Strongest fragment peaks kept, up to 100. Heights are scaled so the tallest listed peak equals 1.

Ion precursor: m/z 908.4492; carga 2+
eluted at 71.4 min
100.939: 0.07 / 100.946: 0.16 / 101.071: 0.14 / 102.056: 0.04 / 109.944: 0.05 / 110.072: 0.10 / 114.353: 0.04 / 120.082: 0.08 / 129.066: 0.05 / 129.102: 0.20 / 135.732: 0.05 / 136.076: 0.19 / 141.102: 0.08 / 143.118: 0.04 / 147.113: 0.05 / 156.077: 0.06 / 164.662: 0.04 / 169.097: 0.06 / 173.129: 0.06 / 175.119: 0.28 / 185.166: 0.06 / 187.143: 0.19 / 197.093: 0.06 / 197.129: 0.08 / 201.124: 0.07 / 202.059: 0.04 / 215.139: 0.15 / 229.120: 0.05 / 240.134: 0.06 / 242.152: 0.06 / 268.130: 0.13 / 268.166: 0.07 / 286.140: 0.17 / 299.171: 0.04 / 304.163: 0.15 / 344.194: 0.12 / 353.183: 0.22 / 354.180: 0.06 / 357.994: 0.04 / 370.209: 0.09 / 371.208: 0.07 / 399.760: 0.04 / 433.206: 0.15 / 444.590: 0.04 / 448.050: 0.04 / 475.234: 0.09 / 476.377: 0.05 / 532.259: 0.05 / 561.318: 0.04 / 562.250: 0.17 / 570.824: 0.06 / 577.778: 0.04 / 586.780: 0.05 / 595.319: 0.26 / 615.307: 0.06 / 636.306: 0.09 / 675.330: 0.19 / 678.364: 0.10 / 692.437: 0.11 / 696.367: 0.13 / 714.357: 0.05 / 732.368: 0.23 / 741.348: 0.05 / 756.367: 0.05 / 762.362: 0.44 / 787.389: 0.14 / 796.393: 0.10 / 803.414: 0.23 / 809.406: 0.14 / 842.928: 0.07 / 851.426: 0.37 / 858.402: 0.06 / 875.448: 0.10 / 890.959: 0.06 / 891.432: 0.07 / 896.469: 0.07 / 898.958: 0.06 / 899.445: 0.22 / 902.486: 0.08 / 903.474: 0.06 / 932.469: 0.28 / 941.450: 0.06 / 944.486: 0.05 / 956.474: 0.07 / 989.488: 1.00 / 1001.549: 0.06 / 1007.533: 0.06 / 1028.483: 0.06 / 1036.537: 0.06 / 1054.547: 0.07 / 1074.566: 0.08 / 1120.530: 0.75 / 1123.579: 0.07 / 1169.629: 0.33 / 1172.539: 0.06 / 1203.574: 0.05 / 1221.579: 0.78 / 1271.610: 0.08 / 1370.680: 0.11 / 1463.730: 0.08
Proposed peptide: (-17.03)-QLQK(+114.04)TMGGLSLEEER
Match confidence: 99%
Runners-up: nothing close
Precursor error: +0.3 ppm
Peak assignments: y9 989.488; y11 1221.579; y10 1120.530; y6 762.362; y8 932.469; y1 175.119; b4 595.319; y12++ 732.368; precursor-H2O++ 899.445; b3 353.183; y5 675.330; y4 562.250; y3 433.206; y2 304.163; b6-H2O 809.406; y13-H2O++ 787.389; imm. Q 101.071; b5 696.367; int K(+114.04)T 344.194; y13++ 796.393; b5-H2O 678.364; y7 875.448; int K(+114.04)TM 475.234; y12 1463.730; a2 197.129; b9 1054.547; int LS 201.124; b9-H2O 1036.537; int LS-CO 173.129; b8 941.450; int LQ 242.152; int K(+114.04)TMG 532.259; y11-H2O 1203.574; imm. E 102.056

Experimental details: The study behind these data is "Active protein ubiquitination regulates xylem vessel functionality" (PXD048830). Taxon: Arabidopsis thaliana. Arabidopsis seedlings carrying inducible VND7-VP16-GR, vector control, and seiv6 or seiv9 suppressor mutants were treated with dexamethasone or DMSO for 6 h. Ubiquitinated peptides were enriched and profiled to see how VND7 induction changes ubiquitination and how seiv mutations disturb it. The sample: material: seedling; treatment: dexamethasone (DEX); dose: 10 uM; time: 6 h; medium: Murashige and Skoog medium; extract: ubiquitin remnant (K-ε-GG) peptide immunoprecipitation. Digestion enzyme: trypsin. Recorded with HCD fragmentation (instrument: Q Exactive Plus).